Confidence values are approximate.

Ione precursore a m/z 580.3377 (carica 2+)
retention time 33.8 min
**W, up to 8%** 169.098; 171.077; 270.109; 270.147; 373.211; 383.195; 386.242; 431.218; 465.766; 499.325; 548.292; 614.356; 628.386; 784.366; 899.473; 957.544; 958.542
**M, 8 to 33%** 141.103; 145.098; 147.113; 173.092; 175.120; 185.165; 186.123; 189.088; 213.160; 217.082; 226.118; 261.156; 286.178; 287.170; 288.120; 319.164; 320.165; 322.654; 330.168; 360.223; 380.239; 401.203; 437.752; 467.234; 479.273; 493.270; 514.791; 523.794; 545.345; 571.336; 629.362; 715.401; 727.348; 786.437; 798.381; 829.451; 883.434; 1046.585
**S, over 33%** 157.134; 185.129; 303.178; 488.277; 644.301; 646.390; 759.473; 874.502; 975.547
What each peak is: [(147.113, "y1"), (261.156, "y2"), (360.223, "y3"), (545.345, "y4"), (646.390, "y5"), (759.473, "y6"), (380.239, "y6^2"), (874.502, "y7"), (437.752, "y7^2"), (975.547, "y8"), (488.277, "y8^2"), (1046.585, "y9"), (523.794, "y9^2"), (185.129, "b2"), (286.178, "b3"), (401.203, "b4"), (628.386, "y5-18"), (629.362, "y5-17"), (957.544, "y8-18"), (479.273, "y8-18^2"), (514.791, "y9-18^2"), (383.195, "b4-18"), (157.134, "a2"), (373.211, "a4"), (571.336, "p-18^2"), (145.098, "internal-AT-28"), (173.092, "internal-AT"), (189.088, "internal-TD-28"), (217.082, "internal-TD"), (270.109, "internal-ATD-18"), (287.170, "internal-TK(+57.02)"), (288.120, "internal-ATD"), (330.168, "internal-TDL"), (386.242, "internal-TK(+57.02)V"), (499.325, "internal-LTK(+57.02)V"), (958.542, "y8-18 iso1")]
Assignment: LATDLTK(+57.02)VNK
Estimated confidence: strong, 90%
Mods: carbamidomethylation on K7
Matched intensity: 72%
Bond coverage: 9 of 9
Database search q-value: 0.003
Protein match: Albumin (Alb, P07724)
Species: Mus musculus
Precursor neutral mass: 1158.661 Da
Stretches of unproven order: none

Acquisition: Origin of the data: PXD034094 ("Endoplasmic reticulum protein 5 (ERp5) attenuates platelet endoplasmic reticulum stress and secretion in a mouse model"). Sample organism: Mus musculus. Recorded for this sample: genotype: wild type; material: platelet releasate; treatment: thrombin 0.5 U/ml; time: 5 min; sex: male. The peptides come from proteins digested with trypsin. MS/MS on Q Exactive HF, fragmentation by HCD.